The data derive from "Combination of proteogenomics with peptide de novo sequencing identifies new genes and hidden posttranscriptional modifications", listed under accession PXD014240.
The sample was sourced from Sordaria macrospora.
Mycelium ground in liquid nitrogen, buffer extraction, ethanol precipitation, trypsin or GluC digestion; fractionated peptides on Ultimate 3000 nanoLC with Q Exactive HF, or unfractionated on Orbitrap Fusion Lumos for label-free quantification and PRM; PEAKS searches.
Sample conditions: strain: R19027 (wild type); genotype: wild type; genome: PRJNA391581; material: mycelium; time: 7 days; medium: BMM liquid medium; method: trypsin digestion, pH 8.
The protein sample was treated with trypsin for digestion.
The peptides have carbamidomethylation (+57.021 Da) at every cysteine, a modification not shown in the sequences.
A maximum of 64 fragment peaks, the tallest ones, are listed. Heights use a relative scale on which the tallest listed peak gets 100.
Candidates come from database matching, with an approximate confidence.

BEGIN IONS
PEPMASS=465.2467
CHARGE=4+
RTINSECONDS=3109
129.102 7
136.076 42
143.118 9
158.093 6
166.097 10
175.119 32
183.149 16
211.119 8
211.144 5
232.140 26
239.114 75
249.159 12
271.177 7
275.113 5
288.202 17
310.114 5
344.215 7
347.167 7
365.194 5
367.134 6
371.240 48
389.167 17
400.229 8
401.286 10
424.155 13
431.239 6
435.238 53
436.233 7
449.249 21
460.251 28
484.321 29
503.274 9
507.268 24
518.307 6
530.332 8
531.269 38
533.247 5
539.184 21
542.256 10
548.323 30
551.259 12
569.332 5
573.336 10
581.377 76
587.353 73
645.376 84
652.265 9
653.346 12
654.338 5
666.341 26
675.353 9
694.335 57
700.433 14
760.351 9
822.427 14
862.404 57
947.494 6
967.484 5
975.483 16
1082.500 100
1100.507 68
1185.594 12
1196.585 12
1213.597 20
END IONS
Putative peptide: HTPLIDGHNDLPIM(ox)LR (near certain, 99%)
Chemical formula: C81H132N24O24S
Precursor mass error: +0.5 ppm
Cleavages seen: 8 of 15
Measured neutral mass: 1856.958 Da
Stretches of unproven order: H1-T2, P3-L4, I5-D10
Ions assigned: 175.119 is y1, 288.202 is y2, 435.238 is y3, 548.323 is y4, 645.376 is y5, 239.114 is b2, 449.249 is b4, 1100.507 is b10, 1213.597 is b11, 158.093 is y1-NH3, 271.177 is y2-NH3, 371.240 is y3-CH4SO, 484.321 is y4-CH4SO, 581.377 is y5-CH4SO, 431.239 is b4-H2O, 1082.500 is b10-H2O, 211.119 is a2, 1185.594 is a11, 310.114 is int. DGH, 367.134 is int. HND, 424.155 is int. DGHN